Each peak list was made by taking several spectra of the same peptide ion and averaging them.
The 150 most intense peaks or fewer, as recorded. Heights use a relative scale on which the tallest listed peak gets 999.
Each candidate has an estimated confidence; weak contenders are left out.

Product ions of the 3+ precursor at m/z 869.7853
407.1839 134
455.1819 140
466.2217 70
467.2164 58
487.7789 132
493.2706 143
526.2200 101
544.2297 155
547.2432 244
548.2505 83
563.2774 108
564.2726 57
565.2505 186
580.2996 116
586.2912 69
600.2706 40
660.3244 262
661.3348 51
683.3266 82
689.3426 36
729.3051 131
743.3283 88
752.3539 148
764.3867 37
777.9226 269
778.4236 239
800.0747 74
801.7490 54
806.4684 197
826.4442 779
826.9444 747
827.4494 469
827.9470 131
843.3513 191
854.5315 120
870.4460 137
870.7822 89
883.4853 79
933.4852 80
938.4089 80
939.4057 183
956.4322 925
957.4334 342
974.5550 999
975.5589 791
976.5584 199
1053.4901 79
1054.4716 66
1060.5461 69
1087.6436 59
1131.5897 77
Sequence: DASAGAANANLPPPDASLPALLSAFGAK 90%
Mods: none
Molecular formula: C115H183N31O38
Calculated monoisotopic mass: 2606.3340 Da
Intensity explained: 79%
Peak assignments: 407.1839 [PPPD internal], 455.1819 [b(6)-H2O+], 487.7789 [y(10)++], 493.2706 [y(5)+], 526.2200 [b(7)-H2O+], 544.2297 [b(7)+], 563.2774 [y(6)-NH3+], 564.2726 [y(6)-NH3+ 13C], 565.2505 [PPPDAS internal], 580.2996 [y(6)+], 729.3051 [b(9)+], 777.9226 [y(16)++], 778.4236 [y(16)++ 13C], 806.4684 [y(8)+], 826.4442 [y(17)++], 826.9444 [y(17)++ 13C], 827.4494 [y(17)++ 13C2], 827.9470 [y(17)++ 13C3], 843.3513 [b(10)+], 938.4089 [b(11)-H2O+], 939.4057 [b(11)-NH3+], 956.4322 [b(11)+], 957.4334 [b(11)+ 13C], 974.5550 [y(10)+], 975.5589 [y(10)+ 13C], 976.5584 [y(10)+ 13C2], 1053.4901 [b(12)+], 1087.6436 [y(11)+]

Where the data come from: The sample comes from Zea mays. Fragmented using CID.